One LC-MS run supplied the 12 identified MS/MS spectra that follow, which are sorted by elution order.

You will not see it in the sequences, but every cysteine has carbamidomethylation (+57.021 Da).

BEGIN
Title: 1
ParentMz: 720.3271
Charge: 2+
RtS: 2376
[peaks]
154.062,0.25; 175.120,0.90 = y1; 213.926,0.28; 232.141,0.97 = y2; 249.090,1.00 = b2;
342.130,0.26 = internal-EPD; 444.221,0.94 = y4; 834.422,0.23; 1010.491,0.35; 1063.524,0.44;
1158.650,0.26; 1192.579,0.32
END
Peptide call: M(ox)TETQIFEPDGR - 90%

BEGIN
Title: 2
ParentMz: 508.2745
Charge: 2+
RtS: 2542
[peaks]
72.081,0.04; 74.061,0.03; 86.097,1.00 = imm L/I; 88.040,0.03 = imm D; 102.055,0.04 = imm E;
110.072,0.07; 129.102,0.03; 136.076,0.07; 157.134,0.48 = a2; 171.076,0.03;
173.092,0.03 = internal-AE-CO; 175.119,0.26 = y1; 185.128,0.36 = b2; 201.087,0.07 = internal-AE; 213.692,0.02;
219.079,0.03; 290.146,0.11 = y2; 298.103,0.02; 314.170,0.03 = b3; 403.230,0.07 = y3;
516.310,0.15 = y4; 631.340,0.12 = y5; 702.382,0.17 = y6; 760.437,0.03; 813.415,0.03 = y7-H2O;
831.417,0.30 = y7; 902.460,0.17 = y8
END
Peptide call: LAEADLIDR - 99%

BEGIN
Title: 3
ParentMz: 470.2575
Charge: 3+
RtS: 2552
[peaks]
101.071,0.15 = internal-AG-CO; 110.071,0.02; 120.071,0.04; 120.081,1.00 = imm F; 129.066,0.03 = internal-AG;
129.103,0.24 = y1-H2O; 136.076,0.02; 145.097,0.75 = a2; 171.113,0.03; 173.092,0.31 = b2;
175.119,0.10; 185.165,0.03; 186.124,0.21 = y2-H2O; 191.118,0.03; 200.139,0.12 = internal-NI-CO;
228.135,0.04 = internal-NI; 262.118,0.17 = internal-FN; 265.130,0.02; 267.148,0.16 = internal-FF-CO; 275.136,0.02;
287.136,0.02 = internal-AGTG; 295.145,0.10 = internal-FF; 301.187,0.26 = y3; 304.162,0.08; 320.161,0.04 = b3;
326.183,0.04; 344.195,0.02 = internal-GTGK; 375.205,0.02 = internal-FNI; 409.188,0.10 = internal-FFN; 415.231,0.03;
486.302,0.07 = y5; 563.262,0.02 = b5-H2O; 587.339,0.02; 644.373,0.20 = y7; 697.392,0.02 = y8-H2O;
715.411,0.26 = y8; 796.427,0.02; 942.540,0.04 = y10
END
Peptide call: TAFFNIAGTGKPGK - 99%

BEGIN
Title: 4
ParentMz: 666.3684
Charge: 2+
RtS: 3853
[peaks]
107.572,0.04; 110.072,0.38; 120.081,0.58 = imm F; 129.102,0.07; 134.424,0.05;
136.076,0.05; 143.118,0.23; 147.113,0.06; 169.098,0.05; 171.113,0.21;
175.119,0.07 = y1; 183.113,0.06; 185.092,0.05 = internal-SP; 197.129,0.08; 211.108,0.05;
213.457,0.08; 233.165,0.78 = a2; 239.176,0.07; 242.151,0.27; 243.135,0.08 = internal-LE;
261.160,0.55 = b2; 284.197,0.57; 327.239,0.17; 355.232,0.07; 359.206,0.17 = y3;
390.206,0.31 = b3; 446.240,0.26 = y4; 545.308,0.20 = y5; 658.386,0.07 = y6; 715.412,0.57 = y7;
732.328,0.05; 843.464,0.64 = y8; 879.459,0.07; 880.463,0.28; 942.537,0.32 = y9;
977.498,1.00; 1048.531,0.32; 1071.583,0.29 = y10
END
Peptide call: FLEVQGIVSPSR - 99%
Another precursor seems to contribute: LGIAPSSVTEMVK/2 at m/z 666.37, with 147.113 is y1, 171.113 is b2, 284.197 is b3, 355.232 is b4, 977.498 is y9, 1048.531 is y10

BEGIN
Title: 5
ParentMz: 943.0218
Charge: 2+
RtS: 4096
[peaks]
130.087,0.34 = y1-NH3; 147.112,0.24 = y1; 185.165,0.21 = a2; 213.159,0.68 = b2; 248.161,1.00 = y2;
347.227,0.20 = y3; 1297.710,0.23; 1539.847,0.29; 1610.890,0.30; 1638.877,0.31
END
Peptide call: VLLENLLRTEDGANVTK - 90%

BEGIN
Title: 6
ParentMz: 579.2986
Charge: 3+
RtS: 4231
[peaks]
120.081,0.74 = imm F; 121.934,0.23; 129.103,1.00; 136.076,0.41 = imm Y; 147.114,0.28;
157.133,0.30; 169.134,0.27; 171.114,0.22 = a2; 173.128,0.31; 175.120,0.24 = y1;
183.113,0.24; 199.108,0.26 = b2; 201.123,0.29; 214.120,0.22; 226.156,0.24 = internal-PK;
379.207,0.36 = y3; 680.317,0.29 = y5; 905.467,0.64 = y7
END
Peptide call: TPGGLLYEPKWDGFR - 90%

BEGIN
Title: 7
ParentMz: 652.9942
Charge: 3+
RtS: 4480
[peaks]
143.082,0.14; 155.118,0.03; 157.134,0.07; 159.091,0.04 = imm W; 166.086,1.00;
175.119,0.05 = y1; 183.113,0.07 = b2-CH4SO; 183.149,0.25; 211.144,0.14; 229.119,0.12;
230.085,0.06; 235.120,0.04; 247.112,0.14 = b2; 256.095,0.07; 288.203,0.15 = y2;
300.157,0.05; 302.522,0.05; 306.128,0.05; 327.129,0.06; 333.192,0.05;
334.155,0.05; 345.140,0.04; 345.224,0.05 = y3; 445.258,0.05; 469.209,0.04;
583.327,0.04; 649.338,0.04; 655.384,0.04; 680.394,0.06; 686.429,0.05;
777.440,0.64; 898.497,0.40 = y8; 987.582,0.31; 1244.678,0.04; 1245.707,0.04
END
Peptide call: VM(ox)WFVNEHPDLVEGIR - 90%
Another precursor seems to contribute: AAIDGTAIDAAPLPPHIWK/3 at m/z 653.02, with 143.082 is b2, 333.192 is y2, 680.394 is y5, 777.440 is y6, 987.582 is y8, 1244.678 is y11

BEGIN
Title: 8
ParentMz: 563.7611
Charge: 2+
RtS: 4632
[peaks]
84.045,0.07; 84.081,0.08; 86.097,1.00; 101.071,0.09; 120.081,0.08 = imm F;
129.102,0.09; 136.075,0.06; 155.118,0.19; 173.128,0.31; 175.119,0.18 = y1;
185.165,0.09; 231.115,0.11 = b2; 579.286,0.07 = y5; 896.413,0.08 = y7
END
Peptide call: VMMWAAFDR - 90%

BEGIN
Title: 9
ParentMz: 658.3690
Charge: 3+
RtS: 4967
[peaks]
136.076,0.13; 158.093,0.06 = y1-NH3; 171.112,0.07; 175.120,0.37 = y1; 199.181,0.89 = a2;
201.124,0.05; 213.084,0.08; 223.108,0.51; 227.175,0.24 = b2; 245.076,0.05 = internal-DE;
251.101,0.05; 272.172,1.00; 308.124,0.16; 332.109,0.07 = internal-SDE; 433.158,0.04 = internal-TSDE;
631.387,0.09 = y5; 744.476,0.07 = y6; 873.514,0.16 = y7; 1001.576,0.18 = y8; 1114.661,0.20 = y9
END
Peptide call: IITTSDEVLQELTNLKR - 90%

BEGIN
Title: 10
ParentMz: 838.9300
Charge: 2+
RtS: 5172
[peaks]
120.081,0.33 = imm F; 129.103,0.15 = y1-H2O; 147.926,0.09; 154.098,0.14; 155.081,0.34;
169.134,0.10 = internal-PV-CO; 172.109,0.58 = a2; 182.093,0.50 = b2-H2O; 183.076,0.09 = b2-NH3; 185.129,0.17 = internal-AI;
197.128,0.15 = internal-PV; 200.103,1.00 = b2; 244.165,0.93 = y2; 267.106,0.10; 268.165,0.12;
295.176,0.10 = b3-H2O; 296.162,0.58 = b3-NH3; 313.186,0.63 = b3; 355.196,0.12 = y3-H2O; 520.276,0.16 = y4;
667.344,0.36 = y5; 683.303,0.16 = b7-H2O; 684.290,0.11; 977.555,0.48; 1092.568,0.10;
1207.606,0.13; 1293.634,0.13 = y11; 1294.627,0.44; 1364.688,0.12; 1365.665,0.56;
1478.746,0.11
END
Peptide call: QAIASDDPVIFFEPK - 90%

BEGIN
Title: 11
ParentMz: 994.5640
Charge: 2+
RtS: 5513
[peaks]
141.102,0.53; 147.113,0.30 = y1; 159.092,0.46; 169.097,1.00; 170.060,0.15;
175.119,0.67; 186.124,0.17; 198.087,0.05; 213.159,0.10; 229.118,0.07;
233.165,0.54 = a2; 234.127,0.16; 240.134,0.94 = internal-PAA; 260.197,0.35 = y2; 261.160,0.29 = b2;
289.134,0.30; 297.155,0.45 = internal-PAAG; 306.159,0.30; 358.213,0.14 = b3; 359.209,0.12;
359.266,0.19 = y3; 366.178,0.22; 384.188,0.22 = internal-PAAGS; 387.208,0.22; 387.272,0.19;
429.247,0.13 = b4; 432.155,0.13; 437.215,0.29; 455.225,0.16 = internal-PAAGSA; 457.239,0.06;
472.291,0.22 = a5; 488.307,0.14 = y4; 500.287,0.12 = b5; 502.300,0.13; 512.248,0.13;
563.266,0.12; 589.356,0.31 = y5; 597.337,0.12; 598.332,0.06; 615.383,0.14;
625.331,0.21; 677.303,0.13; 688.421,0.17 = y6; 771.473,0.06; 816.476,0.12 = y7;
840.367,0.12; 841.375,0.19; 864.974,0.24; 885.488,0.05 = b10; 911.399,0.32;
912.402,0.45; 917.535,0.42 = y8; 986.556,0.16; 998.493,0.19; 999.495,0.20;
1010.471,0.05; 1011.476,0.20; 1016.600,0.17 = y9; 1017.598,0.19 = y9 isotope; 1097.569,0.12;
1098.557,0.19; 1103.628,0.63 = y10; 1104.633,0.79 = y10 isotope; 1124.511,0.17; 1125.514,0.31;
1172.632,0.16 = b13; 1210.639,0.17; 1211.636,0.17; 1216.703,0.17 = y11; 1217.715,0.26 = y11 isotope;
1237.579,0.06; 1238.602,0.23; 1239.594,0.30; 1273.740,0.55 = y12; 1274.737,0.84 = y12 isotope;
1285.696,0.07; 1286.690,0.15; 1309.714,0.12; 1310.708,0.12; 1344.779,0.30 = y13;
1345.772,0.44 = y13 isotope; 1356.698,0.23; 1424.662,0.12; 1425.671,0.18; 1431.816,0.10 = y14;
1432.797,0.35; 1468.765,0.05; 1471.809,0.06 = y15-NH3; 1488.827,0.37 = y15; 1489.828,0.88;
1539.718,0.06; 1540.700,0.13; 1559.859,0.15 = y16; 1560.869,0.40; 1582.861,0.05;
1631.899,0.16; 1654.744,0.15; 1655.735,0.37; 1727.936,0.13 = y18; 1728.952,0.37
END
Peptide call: FLPAAGSAGLSVTQVTEVLK - 90%
Another precursor seems to contribute: WFDDGELNVAYNCLDR/2 at m/z 993.94, with 175.119 is y1, 677.303 is y5, 840.367 is y6, 911.399 is y7, 1010.471 is y8, 1124.511 is y9

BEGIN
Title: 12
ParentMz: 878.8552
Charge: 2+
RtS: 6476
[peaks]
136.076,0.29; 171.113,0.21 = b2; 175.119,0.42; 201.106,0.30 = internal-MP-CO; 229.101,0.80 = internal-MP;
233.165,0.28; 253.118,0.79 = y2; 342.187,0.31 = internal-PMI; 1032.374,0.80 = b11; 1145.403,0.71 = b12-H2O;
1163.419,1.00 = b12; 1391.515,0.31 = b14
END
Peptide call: LGTGGADDDDDMPMIFS - 90%

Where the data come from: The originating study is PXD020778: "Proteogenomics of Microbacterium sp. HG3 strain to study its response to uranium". The sample was obtained from Microbacterium sp. enzyme=trypsin. Note that the instrument was Q Exactive HF.